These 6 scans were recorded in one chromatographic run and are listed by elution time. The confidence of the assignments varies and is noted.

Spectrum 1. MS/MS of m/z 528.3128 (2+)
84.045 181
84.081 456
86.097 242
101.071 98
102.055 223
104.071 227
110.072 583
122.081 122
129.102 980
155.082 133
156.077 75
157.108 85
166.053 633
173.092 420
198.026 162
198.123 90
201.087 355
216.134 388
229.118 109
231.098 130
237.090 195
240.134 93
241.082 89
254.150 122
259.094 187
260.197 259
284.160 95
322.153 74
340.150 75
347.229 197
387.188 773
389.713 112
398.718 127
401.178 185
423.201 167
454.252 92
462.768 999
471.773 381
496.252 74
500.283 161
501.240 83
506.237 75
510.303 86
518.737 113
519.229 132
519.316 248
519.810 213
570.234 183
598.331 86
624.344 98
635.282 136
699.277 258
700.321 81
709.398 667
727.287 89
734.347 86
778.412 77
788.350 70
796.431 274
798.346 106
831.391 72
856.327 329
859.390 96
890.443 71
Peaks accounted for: 260.197 y2 | 347.229 y3 | 709.398 b6 | 796.431 b7 | 398.718 b7++ | 462.768 b8++ | 389.713 b7-H2O++ | 454.252 b8-NH3++ | 84.045 immonium E-H2O | 84.081 immonium K-NH3 | 86.097 immonium L/I | 102.055 immonium E
Proposed peptide: RETPPKSKL
Reliability: 75%
Close rivals: another sequence or form - 25%

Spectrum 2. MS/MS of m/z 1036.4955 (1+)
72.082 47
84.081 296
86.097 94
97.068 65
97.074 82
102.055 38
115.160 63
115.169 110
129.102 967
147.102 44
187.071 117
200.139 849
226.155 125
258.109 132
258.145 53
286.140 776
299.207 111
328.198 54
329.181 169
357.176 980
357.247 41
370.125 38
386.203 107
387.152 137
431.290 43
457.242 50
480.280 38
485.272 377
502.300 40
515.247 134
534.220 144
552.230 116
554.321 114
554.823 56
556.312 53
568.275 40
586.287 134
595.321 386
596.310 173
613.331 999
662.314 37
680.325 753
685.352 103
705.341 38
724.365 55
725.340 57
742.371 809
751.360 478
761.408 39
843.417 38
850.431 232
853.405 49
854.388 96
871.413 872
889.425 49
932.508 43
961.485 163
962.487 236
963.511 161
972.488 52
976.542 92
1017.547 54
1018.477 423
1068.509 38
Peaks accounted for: 552.230 y4 | 680.325 y5 | 751.360 y6 | 850.431 y7 | 187.071 b2 | 286.140 b3 | 357.176 b4 | 485.272 b5 | 613.331 b6 | 742.371 b7 | 871.413 b8 | 534.220 y4-H2O | 662.314 y5-H2O | 595.321 b6-H2O | 596.310 b6-NH3 | 724.365 b7-H2O | 725.340 b7-NH3 | 853.405 b8-H2O | 854.388 b8-NH3 | 258.145 a3 | 329.181 a4 | 843.417 a8 | 1018.477 precursor-H2O | 200.139 internal AK | 258.109 internal QE | 299.207 internal VAK | 328.198 internal AKQ | 386.203 internal KQE | 387.152 internal QEE | 457.242 internal AKQE | 515.247 internal KQEE | 72.082 immonium V | 84.081 immonium K-NH3 | 102.055 immonium E
Proposed peptide: GEVAKQEEF
Reliability: 99%
Modifications: none
Mass error: +0.9 ppm

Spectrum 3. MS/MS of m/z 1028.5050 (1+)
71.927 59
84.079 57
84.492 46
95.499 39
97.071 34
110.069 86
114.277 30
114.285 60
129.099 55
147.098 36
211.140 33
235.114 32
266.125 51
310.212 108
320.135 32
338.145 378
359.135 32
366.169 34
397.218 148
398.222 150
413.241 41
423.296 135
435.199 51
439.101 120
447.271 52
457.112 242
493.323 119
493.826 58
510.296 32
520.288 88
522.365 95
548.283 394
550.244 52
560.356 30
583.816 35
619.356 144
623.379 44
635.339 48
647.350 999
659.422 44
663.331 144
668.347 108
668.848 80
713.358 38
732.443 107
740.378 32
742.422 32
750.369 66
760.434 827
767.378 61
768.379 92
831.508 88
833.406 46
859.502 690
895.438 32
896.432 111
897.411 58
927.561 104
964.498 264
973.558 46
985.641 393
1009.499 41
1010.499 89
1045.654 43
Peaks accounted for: 366.169 y3 | 550.244 b4 | 663.331 b5 | 750.369 b6 | 897.411 b7 | 833.406 b7-CH4SO | 635.339 a5 | 964.498 precursor-CH4SO | 1010.499 precursor-H2O
Proposed peptide: KEYEISM[+15.9949]L
Reliability: 90%
Modifications: oxidation on M7
Mass error: +7.9 ppm

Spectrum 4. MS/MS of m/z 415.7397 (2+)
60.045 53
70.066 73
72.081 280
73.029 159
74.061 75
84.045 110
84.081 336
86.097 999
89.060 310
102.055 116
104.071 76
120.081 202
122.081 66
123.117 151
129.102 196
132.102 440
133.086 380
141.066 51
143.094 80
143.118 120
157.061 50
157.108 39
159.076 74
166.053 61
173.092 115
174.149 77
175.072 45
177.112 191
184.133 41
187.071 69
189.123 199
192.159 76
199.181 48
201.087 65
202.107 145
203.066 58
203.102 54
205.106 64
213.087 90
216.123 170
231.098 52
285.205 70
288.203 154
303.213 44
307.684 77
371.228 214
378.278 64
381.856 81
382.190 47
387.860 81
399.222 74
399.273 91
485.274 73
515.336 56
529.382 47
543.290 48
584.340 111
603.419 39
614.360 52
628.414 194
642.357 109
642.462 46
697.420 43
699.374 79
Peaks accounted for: 132.102 y1 | 189.123 y2 | 628.414 y6 | 203.066 b2 | 543.290 b5 | 642.357 b6 | 699.374 b7 | 60.045 a1 | 175.072 a2 | 614.360 a6 | 72.081 immonium V | 86.097 immonium L/I
Proposed peptide: SDLRAVGL
Reliability: 98%
Modifications: none
Mass error: -1.1 ppm

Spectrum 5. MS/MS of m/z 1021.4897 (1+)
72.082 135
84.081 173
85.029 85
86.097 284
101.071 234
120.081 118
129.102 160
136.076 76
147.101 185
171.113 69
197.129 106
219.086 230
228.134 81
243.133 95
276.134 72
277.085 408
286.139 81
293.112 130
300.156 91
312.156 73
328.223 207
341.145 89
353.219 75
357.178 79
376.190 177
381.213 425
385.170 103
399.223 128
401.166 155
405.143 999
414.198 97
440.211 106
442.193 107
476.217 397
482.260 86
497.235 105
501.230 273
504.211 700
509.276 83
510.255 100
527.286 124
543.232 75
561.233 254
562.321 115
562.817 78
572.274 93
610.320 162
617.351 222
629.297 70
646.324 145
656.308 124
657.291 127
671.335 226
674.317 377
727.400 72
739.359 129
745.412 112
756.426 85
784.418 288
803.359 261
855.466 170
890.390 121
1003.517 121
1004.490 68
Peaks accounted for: 617.351 y6 | 745.412 y7 | 277.085 b2 | 405.143 b3 | 504.211 b4 | 561.233 b5 | 674.317 b6 | 803.359 b7 | 890.390 b8 | 727.400 y7-H2O | 341.145 b3-CH4SO | 440.211 b4-CH4SO | 497.235 b5-CH4SO | 610.320 b6-CH4SO | 656.308 b6-H2O | 657.291 b6-NH3 | 739.359 b7-CH4SO | 476.217 a4 | 646.324 a6 | 300.156 internal GLE | 357.178 internal EQV | 399.223 internal VGLE | 414.198 internal EQVG | 72.082 immonium V | 86.097 immonium L/I | 101.071 immonium Q
Proposed peptide: M[+15.9949]EQVGLESL
Reliability: 99%
Modifications: oxidation on M1
Mass error: +2.6 ppm

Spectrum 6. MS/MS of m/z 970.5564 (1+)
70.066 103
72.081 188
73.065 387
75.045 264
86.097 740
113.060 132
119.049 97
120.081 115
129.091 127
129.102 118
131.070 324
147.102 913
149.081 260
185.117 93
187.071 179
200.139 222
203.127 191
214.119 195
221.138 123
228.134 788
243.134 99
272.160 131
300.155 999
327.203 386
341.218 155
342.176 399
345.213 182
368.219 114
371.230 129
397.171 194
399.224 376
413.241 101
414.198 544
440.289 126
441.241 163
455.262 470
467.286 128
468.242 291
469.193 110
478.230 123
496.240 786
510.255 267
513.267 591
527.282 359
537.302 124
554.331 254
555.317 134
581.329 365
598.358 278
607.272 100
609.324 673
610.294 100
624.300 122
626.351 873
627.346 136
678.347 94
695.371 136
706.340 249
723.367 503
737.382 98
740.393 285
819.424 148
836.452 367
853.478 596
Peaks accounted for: 345.213 y3 | 187.071 b2 | 300.155 b3 | 399.224 b4 | 513.267 b5 | 626.351 b6 | 740.393 b7 | 853.478 b8 | 327.203 y3-H2O | 440.289 y4-H2O | 555.317 y5-NH3 | 496.240 b5-NH3 | 609.324 b6-NH3 | 723.367 b7-NH3 | 836.452 b8-NH3 | 272.160 a3 | 371.230 a4 | 598.358 a6 | 200.139 internal NI-CO | 214.119 internal VN | 228.134 internal NI | 243.134 internal EI | 341.218 internal INL | 342.176 internal NIN | 455.262 internal NINL | 72.081 immonium V | 86.097 immonium L/I
Proposed peptide: GEIVNINLV
Reliability: 99%
Modifications: none
Mass error: -0.4 ppm

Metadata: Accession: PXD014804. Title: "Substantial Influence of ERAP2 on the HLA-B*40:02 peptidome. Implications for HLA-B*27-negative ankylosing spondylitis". The sample was obtained from Homo sapiens. Conditions of this sample: strain: HMy2.C1R transfected with HLA-B*40:02; material: B lymphoblastoid cells; extract: HLA class I-bound peptides (W6/32 immunoaffinity, acid elution). No digest: the peptides were measured without adding a protease. Data were collected with HCD fragmentation on Q Exactive.